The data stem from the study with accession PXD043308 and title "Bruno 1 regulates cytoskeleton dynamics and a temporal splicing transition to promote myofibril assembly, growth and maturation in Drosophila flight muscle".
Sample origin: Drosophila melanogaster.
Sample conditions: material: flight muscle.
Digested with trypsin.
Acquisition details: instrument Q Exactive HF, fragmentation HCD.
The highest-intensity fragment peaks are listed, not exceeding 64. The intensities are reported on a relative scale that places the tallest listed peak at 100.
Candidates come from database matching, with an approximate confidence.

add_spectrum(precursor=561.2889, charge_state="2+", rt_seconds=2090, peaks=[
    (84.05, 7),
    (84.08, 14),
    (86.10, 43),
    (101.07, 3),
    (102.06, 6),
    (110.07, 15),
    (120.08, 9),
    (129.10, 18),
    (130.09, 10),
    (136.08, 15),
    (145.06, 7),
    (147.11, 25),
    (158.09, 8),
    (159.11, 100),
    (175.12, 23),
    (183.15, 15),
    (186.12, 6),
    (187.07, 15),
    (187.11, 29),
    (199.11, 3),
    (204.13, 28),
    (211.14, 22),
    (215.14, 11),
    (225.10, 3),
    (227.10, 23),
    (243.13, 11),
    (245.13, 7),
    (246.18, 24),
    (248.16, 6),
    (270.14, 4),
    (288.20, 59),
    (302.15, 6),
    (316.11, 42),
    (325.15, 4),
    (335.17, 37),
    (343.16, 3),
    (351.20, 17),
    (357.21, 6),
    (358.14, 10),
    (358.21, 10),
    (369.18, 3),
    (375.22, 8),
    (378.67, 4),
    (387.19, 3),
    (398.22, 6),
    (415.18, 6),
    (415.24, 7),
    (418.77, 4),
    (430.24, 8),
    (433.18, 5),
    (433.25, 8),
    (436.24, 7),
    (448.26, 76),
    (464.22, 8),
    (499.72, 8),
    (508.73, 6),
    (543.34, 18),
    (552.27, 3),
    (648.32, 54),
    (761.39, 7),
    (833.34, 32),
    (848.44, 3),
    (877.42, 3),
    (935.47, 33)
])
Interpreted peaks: 147.11 is y1 +K | 248.16 is y2 +T | 436.24 is y4 +ST | 648.32 is y6 +PD | 848.44 is y8 +SL | 935.47 is y9 +S | 187.11 is b2 +SV | 129.10 is y1-H2O | 130.09 is y1-NH3 | 343.16 is b4-H2O | 159.11 is a2 | 84.08 is immonium K-NH3 | 86.10 is immonium L/I
Candidate: SVSSLPDSTTK, near certain
Modifications: none
Elemental formula: C46H80N12O20
Mass error: +1.8 ppm
Share of listed intensity explained: 34%
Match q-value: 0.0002
Species: Drosophila melanogaster